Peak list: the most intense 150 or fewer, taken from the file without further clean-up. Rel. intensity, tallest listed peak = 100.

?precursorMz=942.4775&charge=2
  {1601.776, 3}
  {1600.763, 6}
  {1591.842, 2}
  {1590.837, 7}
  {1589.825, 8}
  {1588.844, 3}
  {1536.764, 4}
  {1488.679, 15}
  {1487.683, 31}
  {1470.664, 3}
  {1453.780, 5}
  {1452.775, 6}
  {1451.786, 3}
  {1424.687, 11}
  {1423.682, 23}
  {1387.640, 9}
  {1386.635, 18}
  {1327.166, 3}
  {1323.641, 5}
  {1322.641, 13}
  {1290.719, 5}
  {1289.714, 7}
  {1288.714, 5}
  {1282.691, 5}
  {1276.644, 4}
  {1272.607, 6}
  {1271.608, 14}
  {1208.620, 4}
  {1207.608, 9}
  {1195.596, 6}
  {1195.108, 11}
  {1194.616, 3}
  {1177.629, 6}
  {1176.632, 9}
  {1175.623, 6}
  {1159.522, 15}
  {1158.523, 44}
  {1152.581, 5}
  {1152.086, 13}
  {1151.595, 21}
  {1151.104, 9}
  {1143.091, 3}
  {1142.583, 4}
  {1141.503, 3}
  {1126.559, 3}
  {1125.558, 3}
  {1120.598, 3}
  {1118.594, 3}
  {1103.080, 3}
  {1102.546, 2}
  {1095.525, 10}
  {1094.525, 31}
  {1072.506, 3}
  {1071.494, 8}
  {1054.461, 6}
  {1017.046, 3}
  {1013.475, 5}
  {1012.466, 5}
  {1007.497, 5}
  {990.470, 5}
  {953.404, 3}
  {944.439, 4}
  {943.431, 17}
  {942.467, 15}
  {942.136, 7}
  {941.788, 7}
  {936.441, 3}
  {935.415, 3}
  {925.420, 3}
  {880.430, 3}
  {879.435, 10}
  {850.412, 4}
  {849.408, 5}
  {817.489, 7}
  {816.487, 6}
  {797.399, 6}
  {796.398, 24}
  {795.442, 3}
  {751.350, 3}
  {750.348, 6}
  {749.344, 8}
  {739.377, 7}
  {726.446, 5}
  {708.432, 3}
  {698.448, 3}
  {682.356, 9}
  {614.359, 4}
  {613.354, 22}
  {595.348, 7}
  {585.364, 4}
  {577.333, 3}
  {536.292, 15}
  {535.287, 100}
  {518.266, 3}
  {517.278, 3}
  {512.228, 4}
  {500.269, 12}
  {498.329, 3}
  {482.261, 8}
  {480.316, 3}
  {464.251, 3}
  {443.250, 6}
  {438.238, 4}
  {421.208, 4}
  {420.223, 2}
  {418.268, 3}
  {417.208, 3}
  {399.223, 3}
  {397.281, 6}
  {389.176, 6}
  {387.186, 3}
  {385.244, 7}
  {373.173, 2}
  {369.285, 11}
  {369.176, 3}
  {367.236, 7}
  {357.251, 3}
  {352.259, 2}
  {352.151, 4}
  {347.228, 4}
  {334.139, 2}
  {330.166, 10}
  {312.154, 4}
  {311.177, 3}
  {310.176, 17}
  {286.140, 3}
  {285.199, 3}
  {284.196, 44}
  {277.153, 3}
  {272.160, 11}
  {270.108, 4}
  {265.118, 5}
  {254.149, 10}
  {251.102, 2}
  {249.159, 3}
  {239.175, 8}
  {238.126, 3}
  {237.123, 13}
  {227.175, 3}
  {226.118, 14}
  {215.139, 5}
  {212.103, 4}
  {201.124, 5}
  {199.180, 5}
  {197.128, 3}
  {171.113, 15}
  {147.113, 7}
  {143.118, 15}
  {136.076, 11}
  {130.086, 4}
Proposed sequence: LGIITDISQM(ox)GGFPQYK (99%)
Theoretical neutral mass: 1882.9499 Da
Precursor error: -5.0 ppm
Intensity explained: 62%
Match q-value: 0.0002
Protein: Uncharacterized protein (PBR_1730, D8DW09)
Position in protein: 488-504
Measured neutral mass: 1882.940 Da
Residues the ladder does not order: L1-G2, Q9-M10
Fragment ions: {"130.09": "y_1-NH3", "136.08": "Imm-Y", "143.12": "a_2", "147.11": "y_1", "171.11": "b_2", "197.13": "int(IT-H2O)", "199.18": "int(II-CO)", "201.12": "int(IS)", "215.14": "int(IT)", "226.12": "int(PQ)", "227.18": "int(II)", "284.20": "b_3", "285.20": "b_3 iso1", "310.18": "y_2", "311.18": "y_2 iso1", "312.15": "int(ITD-H2O)", "330.17": "int(ITD)", "369.29": "a_4", "385.24": "int(GIIT)", "397.28": "b_4", "420.22": "y_3-H2O", "421.21": "y_3-NH3", "438.24": "y_3", "443.25": "int(IITD)", "480.32": "b_5-H2O", "498.33": "b_5", "517.28": "y_4-H2O", "518.27": "y_4-NH3", "535.29": "y_4", "536.29": "y_4 iso1", "585.36": "a_6", "595.35": "b_6-H2O", "613.35": "b_6", "614.36": "b_6 iso1", "682.36": "y_5", "708.43": "b_7-H2O", "739.38": "y_6", "796.40": "y_7", "797.40": "y_7 iso1", "879.44": "y_8-CH4SO", "1007.50": "y_9-CH4SO", "1054.46": "y_9-NH3", "1071.49": "y_9", "1072.51": "y_9 iso1", "1094.53": "y_10-CH4SO", "1095.53": "y_10-CH4SO iso1", "1141.50": "y_10-NH3", "1158.52": "y_10", "1159.52": "y_10 iso1", "1207.61": "y_11-CH4SO", "1208.62": "y_11-CH4SO iso1", "1271.61": "y_11", "1272.61": "y_11 iso1", "1322.64": "y_12-CH4SO", "1323.64": "y_12-CH4SO iso1", "1386.64": "y_12", "1387.64": "y_12 iso1", "1423.68": "y_13-CH4SO", "1424.69": "y_13-CH4SO iso1", "1470.66": "y_13-NH3", "1487.68": "y_13", "1488.68": "y_13 iso1", "1536.76": "y_14-CH4SO", "1600.76": "y_14", "1601.78": "y_14 iso1"}

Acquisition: The sample originates from Segatella baroniae B14. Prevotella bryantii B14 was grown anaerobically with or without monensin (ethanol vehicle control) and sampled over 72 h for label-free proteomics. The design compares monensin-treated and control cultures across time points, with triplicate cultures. Sample conditions: strain: B14; material: cells; medium: M2-B. The peptides come from proteins digested with trypsin. Fragment spectra were generated by HCD and measured on Q Exactive HF.